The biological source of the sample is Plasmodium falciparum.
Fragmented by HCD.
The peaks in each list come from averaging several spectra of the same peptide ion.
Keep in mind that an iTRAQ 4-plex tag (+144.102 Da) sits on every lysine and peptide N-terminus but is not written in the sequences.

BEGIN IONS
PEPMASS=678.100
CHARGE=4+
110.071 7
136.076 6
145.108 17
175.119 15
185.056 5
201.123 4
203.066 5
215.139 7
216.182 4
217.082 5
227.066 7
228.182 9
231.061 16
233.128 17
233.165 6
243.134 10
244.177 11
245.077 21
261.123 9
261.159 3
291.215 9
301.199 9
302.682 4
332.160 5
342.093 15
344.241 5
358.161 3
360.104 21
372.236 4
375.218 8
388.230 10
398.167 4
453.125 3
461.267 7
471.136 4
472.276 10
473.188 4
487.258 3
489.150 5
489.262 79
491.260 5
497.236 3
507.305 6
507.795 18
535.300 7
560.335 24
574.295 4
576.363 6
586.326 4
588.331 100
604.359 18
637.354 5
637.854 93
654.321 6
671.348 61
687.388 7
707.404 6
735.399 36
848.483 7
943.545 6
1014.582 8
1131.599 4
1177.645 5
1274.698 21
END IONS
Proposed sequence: VMNVFLEDDEVPYAKPGENVR
Reliability: very high
Other candidates: nothing close
Theoretical neutral mass: 2708.3723 Da | Bonds covered: 15 of 20 | Order not shown by the fragments: E7-E10, G17-E18, N19-V20
Fragment assignments:
- 136.076: Imm-Y
- 145.108: intact tag
- 175.119: y1
- 203.066: internal DD-CO
- 215.139: internal LE-CO
- 216.182: a1
- 217.082: internal ED-CO
- 227.066: internal ED-H2O
- 231.061: internal DD
- 233.128: internal PY-CO
- 233.165: internal FL-CO
- 243.134: internal LE
- 244.177: b1
- 245.077: internal ED
- 261.123: internal PY
- 261.159: internal FL
- 332.160: internal PYA
- 342.093: internal EDD-H2O
- 344.241: internal AK
- 358.161: internal LED
- 360.104: internal EDD
- 375.218: b2
- 388.230: y3
- 398.167: internal PGEN
- 461.267: a3
- 472.276: y7^2
- 473.188: internal LEDD
- 489.150: internal EDDE
- 489.262: b3
- 497.236: internal PGENV
- 507.305: internal YAK
- 507.795: y8^2
- 560.335: a4
- 574.295: y5
- 588.331: b4
- 604.359: internal PYAK
- 637.854: y10^2
- 654.321: y6-NH3
- 671.348: y6
- 687.388: y11^2
- 707.404: a5
- 735.399: b5
- 848.483: b6
- 943.545: y7
- 1014.582: y8
- 1177.645: y9
- 1274.698: y10